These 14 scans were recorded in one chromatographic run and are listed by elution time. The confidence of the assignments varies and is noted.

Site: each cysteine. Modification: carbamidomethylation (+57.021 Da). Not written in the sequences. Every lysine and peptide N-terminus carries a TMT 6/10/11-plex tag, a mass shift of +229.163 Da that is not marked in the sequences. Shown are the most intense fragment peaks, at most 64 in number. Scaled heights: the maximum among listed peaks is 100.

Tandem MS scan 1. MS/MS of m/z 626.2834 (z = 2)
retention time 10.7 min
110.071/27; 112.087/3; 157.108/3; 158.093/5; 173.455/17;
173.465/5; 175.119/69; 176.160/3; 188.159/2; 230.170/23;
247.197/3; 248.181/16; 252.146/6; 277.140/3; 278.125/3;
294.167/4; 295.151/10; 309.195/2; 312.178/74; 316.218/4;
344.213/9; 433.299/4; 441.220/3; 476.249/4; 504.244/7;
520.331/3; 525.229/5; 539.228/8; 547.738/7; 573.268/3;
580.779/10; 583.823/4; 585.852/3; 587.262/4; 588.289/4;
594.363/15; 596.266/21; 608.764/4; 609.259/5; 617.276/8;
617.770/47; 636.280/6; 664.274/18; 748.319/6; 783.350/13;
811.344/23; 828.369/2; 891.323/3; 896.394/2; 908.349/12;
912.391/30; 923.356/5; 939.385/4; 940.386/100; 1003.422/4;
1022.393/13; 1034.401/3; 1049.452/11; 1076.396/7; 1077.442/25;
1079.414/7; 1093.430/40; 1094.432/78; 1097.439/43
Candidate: NCCFEHR (prob. 99%)
Calculated monoisotopic mass: 1250.5488 Da
Observed mass: 1250.552 Da
What each peak is:
ion	m/z
y(1)	175.119
y(2)	312.178
y(3)	441.220
y(4)	588.289
y(5)	748.319
y(6)	908.349
b(1)	344.213
b(2)	504.244
b(3)	664.274
b(4)	811.344
b(5)	940.386
b(6)	1077.442
b(6)++	539.228
y(1)-H2O	157.108
y(1)-NH3	158.093
y(2)-H2O	294.167
y(2)-NH3	295.151
y(6)-NH3	891.323
b(5)-NH3	923.356
a(1)	316.218
a(2)	476.249
a(3)	636.280
a(4)	783.350
a(5)	912.391
a(6)	1049.452
p-H2O++	617.276
p-NH3++	617.770
H immonium	110.071
R-NH3 immonium	112.087
cleaved tag	230.170

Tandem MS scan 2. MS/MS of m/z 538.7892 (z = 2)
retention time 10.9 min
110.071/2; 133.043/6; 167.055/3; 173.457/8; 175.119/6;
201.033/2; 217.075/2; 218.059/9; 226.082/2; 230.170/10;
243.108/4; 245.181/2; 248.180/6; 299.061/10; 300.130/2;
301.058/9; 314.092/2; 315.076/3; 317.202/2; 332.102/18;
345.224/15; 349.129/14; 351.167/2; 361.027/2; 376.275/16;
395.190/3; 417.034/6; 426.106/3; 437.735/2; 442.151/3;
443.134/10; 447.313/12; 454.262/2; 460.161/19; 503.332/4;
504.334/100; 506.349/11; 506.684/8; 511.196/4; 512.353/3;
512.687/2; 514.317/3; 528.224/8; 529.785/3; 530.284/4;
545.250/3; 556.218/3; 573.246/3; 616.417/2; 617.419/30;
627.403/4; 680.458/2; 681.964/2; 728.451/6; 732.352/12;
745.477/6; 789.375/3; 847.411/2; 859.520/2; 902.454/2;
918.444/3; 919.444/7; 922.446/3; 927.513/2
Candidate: SHYDGIR (prob. 90%)
Calculated monoisotopic mass: 1075.5613 Da
Observed mass: 1075.564 Da
What each peak is:
ion	m/z
y(1)	175.119
y(3)	345.224
b(1)	317.202
b(2)	454.262
b(4)	732.352
b(5)	789.375
b(5)++	395.190
b(6)	902.454
p-H2O++	529.785
H immonium	110.071
cleaved tag	230.170
p-H2O++ isotope	530.284

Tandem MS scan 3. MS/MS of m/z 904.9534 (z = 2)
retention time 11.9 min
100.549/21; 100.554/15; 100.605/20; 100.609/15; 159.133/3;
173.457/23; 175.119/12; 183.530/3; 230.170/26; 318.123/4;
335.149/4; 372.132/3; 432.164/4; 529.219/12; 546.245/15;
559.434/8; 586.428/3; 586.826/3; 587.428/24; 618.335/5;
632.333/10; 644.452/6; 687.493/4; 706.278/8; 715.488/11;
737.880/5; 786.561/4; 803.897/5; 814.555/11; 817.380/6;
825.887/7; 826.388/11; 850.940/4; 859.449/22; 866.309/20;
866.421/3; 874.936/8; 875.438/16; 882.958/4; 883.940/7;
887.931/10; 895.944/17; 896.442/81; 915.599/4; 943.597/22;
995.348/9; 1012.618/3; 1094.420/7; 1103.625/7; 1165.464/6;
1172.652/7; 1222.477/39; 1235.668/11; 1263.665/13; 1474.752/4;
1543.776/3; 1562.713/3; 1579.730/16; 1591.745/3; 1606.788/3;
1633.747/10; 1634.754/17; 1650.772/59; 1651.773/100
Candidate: KGAVECCPNCR (prob. 99%)
Calculated monoisotopic mass: 1807.8897 Da
Observed mass: 1807.892 Da
What each peak is:
ion	m/z
y(1)	175.119
y(2)	335.149
y(4)	546.245
y(5)	706.278
y(6)	866.309
y(7)	995.348
y(8)	1094.420
y(9)	1165.464
y(10)	1222.477
b(1)	587.428
b(2)	644.452
b(3)	715.488
b(4)	814.555
b(5)	943.597
b(6)	1103.625
b(7)	1263.665
b(7)++	632.333
b(9)	1474.752
b(9)++	737.880
y(2)-NH3	318.123
y(3)-NH3	432.164
y(4)-NH3	529.219
a(1)	559.434
a(3)	687.493
a(4)	786.561
a(5)	915.599
a(7)	1235.668
p-H2O++	895.944
p-NH3++	896.442
internal CPN	372.132
cleaved tag	230.170

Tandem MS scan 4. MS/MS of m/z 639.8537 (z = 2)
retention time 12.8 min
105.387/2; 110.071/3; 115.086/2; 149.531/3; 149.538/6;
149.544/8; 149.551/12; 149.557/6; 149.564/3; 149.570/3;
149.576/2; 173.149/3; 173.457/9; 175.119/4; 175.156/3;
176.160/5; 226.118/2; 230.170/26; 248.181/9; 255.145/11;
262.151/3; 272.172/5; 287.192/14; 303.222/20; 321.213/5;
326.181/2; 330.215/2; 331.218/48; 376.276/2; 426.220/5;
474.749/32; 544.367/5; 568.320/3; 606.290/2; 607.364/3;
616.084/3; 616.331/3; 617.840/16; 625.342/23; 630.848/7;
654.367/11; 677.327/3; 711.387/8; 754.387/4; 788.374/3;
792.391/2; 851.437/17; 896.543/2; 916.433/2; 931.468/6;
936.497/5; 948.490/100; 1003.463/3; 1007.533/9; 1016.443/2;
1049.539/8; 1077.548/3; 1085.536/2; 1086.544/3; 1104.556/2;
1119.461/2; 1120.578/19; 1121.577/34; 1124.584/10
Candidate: TPPEGPQAPR (prob. 99%)
Calculated monoisotopic mass: 1277.6931 Da
Observed mass: 1277.693 Da
What each peak is:
ion	m/z
y(1)	175.119
y(2)	272.172
y(5)	568.320
y(6)	625.342
y(7)	754.387
y(8)	851.437
y(8)++	426.220
y(9)	948.490
y(9)++	474.749
b(1)	331.218
b(4)	654.367
b(5)	711.387
b(7)	936.497
b(8)	1007.533
y(2)-NH3	255.145
y(3)-NH3	326.181
y(9)-NH3	931.468
a(1)	303.222
p-H2O++	630.848
internal PQ	226.118
internal PPEGPQ	606.290
cleaved tag	230.170

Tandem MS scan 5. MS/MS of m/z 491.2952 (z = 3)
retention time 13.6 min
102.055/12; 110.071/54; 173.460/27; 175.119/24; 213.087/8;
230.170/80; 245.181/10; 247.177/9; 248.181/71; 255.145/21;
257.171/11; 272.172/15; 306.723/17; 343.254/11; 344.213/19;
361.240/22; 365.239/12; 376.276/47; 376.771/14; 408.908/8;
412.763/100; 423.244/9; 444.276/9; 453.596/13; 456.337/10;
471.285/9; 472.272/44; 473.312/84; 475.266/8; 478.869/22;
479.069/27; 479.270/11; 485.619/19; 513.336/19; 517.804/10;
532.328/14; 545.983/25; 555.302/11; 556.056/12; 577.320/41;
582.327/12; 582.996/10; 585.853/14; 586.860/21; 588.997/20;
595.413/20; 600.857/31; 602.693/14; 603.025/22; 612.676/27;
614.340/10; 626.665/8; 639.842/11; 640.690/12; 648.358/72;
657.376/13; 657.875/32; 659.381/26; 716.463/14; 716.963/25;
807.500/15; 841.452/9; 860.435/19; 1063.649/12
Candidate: LLRPDAPAHPR (prob. 99%)
Calculated monoisotopic mass: 1470.8622 Da
Observed mass: 1470.864 Da
What each peak is:
ion	m/z
y(1)	175.119
y(2)	272.172
y(5)	577.320
y(6)	648.358
y(8)	860.435
b(1)	343.254
b(2)	456.337
b(3)++	306.723
b(5)++	412.763
b(8)	1063.649
b(8)++	532.328
b(9)++	600.857
y(2)-NH3	255.145
b(3)-NH3	595.413
b(5)-NH3	807.500
p-NH3+++	485.619
H immonium	110.071
cleaved tag	230.170

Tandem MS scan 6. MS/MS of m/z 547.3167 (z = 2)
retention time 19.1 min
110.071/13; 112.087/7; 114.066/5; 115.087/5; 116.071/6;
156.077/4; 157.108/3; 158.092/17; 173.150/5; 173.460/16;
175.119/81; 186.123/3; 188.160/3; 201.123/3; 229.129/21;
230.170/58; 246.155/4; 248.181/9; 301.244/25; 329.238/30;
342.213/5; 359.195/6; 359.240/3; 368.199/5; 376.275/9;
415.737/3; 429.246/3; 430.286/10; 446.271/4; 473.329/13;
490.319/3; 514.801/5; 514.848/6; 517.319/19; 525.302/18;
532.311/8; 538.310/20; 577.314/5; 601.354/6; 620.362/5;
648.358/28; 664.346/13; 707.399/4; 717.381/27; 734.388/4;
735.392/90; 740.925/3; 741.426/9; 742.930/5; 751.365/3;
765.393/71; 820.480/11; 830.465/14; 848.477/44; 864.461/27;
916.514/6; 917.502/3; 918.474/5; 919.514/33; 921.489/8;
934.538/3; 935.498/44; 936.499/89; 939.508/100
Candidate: VTSMSLAR (prob. 99%)
Calculated monoisotopic mass: 1092.6164 Da
Observed mass: 1092.619 Da
What each peak is:
ion	m/z
y(1)	175.119
y(2)	246.155
y(3)	359.240
y(4)	446.271
y(5)	577.314
y(6)	664.346
y(7)	765.393
b(1)	329.238
b(2)	430.286
b(3)	517.319
b(4)	648.358
b(5)	735.392
b(6)	848.477
b(7)	919.514
y(1)-H2O	157.108
y(1)-NH3	158.092
y(2)-NH3	229.129
y(3)-NH3	342.213
y(4)-NH3	429.246
b(5)-H2O	717.381
b(6)-H2O	830.465
a(1)	301.244
a(4)	620.362
a(5)	707.399
a(6)	820.480
p-H2O++	538.310
internal SL	201.123
R-NH3 immonium	112.087
cleaved tag	230.170

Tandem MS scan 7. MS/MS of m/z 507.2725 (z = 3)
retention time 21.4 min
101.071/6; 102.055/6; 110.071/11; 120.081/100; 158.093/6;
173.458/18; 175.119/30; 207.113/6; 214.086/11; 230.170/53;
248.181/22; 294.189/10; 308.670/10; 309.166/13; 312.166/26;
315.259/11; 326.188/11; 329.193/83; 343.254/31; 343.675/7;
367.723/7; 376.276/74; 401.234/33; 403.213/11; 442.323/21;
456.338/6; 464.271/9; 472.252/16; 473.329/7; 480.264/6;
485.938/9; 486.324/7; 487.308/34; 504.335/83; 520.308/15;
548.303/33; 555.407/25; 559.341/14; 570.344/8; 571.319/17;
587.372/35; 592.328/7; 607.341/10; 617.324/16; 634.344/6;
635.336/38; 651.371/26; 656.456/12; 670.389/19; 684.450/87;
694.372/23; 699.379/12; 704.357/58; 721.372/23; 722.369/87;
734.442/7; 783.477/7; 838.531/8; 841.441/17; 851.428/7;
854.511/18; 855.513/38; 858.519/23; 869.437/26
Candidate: GNFSSFM(ox)QK (prob. 99%)
Calculated monoisotopic mass: 1518.7906 Da
Observed mass: 1518.796 Da
What each peak is:
ion	m/z
y(1)	376.276
y(2)	504.335
y(3)	651.371
y(3)++	326.188
b(2)	401.234
b(3)	548.303
b(4)	635.336
b(5)	722.369
b(6)	869.437
y(2)-H2O	486.324
y(2)-NH3	487.308
y(3)-CH4SO	587.372
y(3)-NH3	634.344
y(3)-CH4SO++	294.189
y(4)-CH4SO	734.442
b(4)-H2O	617.324
b(5)-H2O	704.357
b(6)-H2O	851.428
a(3)	520.308
a(4)	607.341
a(5)	694.372
a(6)	841.441
p-CH4SO+++	485.938
Q immonium	101.071
F immonium	120.081
cleaved tag	230.170
Probable co-eluting peptide: LVLEPGR (2+), giving y(1) 175.119, y(3) 329.193, b(2) 442.323, b(3) 555.407, y(5) 571.319, y(6) 670.389, b(4) 684.450

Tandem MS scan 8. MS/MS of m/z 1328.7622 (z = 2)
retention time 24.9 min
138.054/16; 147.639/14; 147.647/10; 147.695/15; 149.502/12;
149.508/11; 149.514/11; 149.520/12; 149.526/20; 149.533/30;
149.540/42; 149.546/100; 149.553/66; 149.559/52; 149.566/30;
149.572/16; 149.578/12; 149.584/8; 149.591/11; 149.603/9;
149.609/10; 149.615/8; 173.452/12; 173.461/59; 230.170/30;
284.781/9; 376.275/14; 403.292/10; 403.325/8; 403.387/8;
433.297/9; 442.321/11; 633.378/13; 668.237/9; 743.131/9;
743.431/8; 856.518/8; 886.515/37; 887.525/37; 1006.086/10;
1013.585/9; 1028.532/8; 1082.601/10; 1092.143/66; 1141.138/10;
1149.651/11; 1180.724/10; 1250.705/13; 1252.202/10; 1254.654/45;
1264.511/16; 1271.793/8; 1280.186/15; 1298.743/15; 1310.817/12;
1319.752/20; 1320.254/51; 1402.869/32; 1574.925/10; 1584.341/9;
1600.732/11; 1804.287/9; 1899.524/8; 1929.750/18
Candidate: EDLRLPEGDLGKEIEQK (prob. 99%)
Calculated monoisotopic mass: 2655.5052 Da
Observed mass: 2655.510 Da
What each peak is:
ion	m/z
y(1)	376.275
y(3)	633.378
y(8)	1402.869
y(10)	1574.925
y(15)++	1092.143
y(16)++	1149.651
b(4)	743.431
b(5)	856.518
b(7)	1082.601
b(9)	1254.654
b(16)++	1141.138
y(7)-H2O	1271.793
p-H2O++	1319.752
p-NH3++	1320.254
cleaved tag	230.170

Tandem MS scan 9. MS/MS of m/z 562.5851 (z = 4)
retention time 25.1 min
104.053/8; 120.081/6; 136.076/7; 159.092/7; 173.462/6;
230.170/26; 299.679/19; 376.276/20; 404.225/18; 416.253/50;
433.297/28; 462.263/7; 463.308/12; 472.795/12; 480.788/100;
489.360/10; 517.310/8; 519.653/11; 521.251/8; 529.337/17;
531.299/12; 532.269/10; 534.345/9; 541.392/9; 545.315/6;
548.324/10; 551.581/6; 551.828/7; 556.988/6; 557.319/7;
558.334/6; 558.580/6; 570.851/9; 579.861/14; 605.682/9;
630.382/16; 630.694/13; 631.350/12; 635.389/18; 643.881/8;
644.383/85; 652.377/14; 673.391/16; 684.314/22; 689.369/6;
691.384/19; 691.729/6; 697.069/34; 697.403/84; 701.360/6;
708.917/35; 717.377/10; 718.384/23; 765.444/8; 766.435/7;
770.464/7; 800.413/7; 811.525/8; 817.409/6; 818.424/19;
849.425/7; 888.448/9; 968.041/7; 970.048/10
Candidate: EKDILTELREEGK (prob. 99%)
Calculated monoisotopic mass: 2246.3090 Da
Observed mass: 2246.311 Da
What each peak is:
ion	m/z
y(1)	376.276
y(2)	433.297
y(4)	691.384
y(6)++	480.788
y(7)++	545.315
y(9)++	652.377
y(10)++	708.917
y(11)++	766.435
y(12)+++	630.382
b(3)++	416.253
b(4)++	472.795
b(5)++	529.337
b(6)++	579.861
b(7)++	644.383
b(9)+++	519.653
b(11)+++	605.682
b(6)-H2O++	570.851
b(9)-NH3++	770.464
p-NH3++++	558.334
cleaved tag	230.170
p-NH3++++ isotope	558.580

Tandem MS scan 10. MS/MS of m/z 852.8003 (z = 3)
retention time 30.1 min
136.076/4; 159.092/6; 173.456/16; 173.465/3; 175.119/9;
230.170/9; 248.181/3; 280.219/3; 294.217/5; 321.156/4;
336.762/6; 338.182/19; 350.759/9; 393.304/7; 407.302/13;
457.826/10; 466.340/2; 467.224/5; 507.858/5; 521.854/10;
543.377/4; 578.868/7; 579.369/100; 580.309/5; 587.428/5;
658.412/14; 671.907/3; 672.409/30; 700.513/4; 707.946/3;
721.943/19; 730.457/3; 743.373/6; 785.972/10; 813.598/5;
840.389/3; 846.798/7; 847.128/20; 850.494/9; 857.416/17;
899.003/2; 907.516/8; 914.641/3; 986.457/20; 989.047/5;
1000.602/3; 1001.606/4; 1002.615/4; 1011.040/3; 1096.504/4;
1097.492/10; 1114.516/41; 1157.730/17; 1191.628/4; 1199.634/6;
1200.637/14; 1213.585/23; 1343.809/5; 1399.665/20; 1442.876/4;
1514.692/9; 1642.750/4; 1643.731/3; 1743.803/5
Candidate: KLLTQDWVQENYLEYR (prob. 99%)
Calculated monoisotopic mass: 2555.3790 Da
Observed mass: 2555.379 Da
What each peak is:
ion	m/z
y(1)	175.119
y(2)	338.182
y(3)	467.224
y(4)	580.309
y(5)	743.373
y(6)	857.416
y(7)	986.457
y(8)	1114.516
y(9)	1213.585
y(10)	1399.665
y(11)	1514.692
y(12)	1642.750
y(13)	1743.803
b(1)	587.428
b(1)++	294.217
b(2)	700.513
b(2)++	350.759
b(3)	813.598
b(3)++	407.302
b(4)	914.641
b(4)++	457.826
b(5)++	521.854
b(6)	1157.730
b(6)++	579.369
b(7)	1343.809
b(7)++	672.409
b(8)	1442.876
b(8)++	721.943
b(9)++	785.972
b(10)++	850.494
b(11)++	907.516
b(12)++	989.047
y(2)-NH3	321.156
y(6)-NH3	840.389
y(8)-H2O	1096.504
y(8)-NH3	1097.492
b(11)-NH3++	899.003
p-H2O+++	846.798
p-NH3+++	847.128
Y immonium	136.076
W immonium	159.092
cleaved tag	230.170

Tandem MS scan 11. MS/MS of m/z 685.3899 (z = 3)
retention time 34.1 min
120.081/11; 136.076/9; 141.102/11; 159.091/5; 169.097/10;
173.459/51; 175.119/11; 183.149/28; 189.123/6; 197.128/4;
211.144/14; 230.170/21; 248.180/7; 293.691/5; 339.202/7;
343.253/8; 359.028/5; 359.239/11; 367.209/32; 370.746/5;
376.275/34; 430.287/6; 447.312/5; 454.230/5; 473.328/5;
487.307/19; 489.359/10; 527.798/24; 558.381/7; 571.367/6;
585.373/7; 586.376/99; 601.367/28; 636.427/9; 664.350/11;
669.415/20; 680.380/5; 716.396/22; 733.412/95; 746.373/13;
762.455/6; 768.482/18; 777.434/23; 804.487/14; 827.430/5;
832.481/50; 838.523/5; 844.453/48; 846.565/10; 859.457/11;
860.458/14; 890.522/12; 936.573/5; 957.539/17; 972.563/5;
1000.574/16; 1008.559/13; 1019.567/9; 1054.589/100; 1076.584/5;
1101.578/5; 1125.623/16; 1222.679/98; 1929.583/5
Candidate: LSGVM(ox)VPAPIQDLEALR (prob. 99%)
Calculated monoisotopic mass: 2053.1445 Da
Observed mass: 2053.148 Da
What each peak is:
ion	m/z
y(1)	175.119
y(3)	359.239
y(5)	601.367
y(6)	716.396
y(7)	844.453
y(8)	957.539
y(9)	1054.589
y(9)++	527.798
y(10)	1125.623
y(11)	1222.679
b(1)	343.253
b(2)	430.287
b(3)	487.307
b(4)	586.376
b(5)	733.412
b(6)	832.481
b(8)	1000.574
y(7)-NH3	827.430
b(5)-CH4SO	669.415
b(6)-CH4SO	768.482
b(8)-CH4SO	936.573
a(4)	558.381
a(6)	804.487
internal PA-CO	141.102
internal PA	169.097
internal PI-CO	183.149
internal VP	197.128
internal PI	211.144
internal PIQ	339.202
internal PIQD	454.230
cleaved tag	230.170

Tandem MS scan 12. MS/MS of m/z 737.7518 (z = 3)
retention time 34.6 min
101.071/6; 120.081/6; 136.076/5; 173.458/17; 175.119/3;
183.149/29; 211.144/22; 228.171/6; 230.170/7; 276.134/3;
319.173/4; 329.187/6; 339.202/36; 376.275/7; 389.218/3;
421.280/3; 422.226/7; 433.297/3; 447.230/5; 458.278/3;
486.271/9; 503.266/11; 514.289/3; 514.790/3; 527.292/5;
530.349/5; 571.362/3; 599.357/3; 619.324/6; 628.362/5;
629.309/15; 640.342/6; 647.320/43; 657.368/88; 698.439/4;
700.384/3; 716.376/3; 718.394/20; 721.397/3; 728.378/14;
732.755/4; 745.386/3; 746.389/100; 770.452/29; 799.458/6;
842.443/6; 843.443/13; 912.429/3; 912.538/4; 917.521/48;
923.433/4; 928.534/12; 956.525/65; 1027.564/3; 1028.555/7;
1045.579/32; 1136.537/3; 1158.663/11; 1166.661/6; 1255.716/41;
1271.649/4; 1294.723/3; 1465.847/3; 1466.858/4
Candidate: ASDGSVPLPLQFLPLQSGR (prob. 99%)
Calculated monoisotopic mass: 2210.2262 Da
Observed mass: 2210.234 Da
What each peak is:
ion	m/z
y(1)	175.119
y(3)	319.173
y(4)	447.230
y(6)	657.368
y(6)++	329.187
y(7)	770.452
y(8)	917.521
y(9)	1045.579
y(10)	1158.663
y(11)	1255.716
y(11)++	628.362
y(13)	1465.847
b(3)	503.266
b(5)	647.320
b(6)	746.389
b(7)	843.443
b(8)	956.525
b(10)	1166.661
b(11)	1294.723
y(6)-NH3	640.342
y(9)-H2O	1027.564
y(9)-NH3	1028.555
y(9)-H2O++	514.289
b(5)-H2O	629.309
b(6)-H2O	728.378
a(5)	619.324
a(6)	718.394
a(8)	928.534
internal PL-CO	183.149
internal PL	211.144
internal QF	276.134
internal PLQ	339.202
internal LQF	389.218
internal PLPL	421.280
internal PLQF	486.271
internal PLQFL	599.357
Q immonium	101.071
F immonium	120.081
cleaved tag	230.170
y(9)-H2O++ isotope	514.790
y(13) isotope	1466.858

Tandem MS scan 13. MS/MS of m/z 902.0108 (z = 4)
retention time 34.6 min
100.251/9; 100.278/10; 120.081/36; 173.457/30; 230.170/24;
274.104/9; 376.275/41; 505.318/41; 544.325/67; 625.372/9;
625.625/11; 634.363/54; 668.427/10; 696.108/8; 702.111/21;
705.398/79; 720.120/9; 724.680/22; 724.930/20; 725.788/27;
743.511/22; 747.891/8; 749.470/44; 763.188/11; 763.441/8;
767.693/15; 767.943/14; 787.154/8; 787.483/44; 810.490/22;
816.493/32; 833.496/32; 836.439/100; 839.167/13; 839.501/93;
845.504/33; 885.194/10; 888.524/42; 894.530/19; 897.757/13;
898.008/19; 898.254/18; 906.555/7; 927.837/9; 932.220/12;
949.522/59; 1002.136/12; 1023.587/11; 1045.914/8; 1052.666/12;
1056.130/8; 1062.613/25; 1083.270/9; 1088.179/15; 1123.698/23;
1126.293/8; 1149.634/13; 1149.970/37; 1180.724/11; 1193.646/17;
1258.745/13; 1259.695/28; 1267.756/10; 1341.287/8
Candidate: QLQLITSLKEQAIGEYEDLRAENQK (prob. 60%)
Observed mass: 3604.014 Da
What each peak is:
ion	m/z
y(1)	376.275
y(7)++	544.325
y(10)++	747.891
y(24)+++	1083.270
b(12)++	906.555
b(15)++	1056.130
b(18)++	1259.695
p-NH3++++	897.757
cleaved tag	230.170
p-NH3++++ isotope	898.008
p-NH3++++ 2nd isotope	898.254

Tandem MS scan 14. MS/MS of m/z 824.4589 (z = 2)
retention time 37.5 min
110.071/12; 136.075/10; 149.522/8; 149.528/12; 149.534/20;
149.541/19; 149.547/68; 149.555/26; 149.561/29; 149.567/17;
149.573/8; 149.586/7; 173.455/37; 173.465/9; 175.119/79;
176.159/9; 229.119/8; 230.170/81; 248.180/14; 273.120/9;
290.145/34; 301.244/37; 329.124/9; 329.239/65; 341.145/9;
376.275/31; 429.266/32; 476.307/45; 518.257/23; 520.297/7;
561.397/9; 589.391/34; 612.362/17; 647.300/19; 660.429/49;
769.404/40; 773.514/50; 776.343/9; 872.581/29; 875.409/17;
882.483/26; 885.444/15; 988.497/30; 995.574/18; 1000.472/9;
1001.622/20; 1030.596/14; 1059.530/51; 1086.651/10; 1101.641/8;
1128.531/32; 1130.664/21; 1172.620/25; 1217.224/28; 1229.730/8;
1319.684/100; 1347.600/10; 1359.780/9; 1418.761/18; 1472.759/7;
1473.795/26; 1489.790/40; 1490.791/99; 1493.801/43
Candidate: VFLALVEEVEDR (prob. 99%)
Calculated monoisotopic mass: 1646.9082 Da
Observed mass: 1646.903 Da
What each peak is:
ion	m/z
y(1)	175.119
y(2)	290.145
y(4)	518.257
y(5)	647.300
y(6)	776.343
y(7)	875.409
y(8)	988.497
y(9)	1059.530
y(10)	1172.620
y(11)	1319.684
b(1)	329.239
b(2)	476.307
b(3)	589.391
b(4)	660.429
b(5)	773.514
b(6)	872.581
b(7)	1001.622
b(8)	1130.664
b(9)	1229.730
b(11)	1473.795
y(2)-NH3	273.120
a(1)	301.244
a(3)	561.397
internal VE	229.119
cleaved tag	230.170

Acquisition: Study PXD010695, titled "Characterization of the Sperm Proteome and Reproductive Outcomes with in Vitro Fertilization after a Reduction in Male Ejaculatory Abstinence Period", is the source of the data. Taxon: Homo sapiens. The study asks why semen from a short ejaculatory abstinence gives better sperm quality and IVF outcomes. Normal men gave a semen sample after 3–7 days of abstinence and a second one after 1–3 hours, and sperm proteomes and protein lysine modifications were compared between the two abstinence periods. The sample: material: sperm from semen; clinical group: normal. The protein sample was treated with trypsin for digestion. These are HCD spectra acquired on Orbitrap Fusion.